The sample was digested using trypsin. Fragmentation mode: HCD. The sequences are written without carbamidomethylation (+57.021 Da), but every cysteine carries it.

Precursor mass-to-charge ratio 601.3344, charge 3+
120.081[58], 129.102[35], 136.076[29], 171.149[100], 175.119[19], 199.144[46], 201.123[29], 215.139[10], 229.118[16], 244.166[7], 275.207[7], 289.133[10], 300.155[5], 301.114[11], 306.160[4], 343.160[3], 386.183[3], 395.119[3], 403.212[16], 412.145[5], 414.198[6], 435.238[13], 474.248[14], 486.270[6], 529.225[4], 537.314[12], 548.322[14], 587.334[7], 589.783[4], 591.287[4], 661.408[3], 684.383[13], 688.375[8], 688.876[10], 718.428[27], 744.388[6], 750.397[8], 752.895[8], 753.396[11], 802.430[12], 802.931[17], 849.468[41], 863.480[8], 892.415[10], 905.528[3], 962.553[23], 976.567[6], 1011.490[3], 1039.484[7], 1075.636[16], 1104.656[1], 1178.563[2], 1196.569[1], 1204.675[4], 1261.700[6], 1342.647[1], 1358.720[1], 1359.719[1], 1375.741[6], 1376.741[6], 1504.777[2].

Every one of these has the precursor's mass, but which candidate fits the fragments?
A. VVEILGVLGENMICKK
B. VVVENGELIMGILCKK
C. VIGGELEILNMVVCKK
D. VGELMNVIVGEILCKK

B, sequence VVVENGELIMGILCKK.

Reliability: 99%
Peak labels:
129.102,y1-H2O
171.149,a2
199.144,b2
201.123,VE-CO internal
229.118,VE internal
275.207,y2
289.133,CK internal
300.155,GEL internal
301.114,ENG internal
343.160,VEN internal
414.198,NGEL internal
435.238,y3
548.322,y4
661.408,y5
688.375,y12^2
688.876,y12^2 isotope
718.428,y6
744.388,y13-NH3^2
752.895,y13^2
753.396,y13^2 isotope
802.430,y14^2
802.931,y14^2 isotope
849.468,y7
962.553,y8
1075.636,y9
1204.675,y10
1261.700,y11
1358.720,y12-NH3
1359.719,y12-NH3 isotope
1375.741,y12
1376.741,y12 isotope
1504.777,y13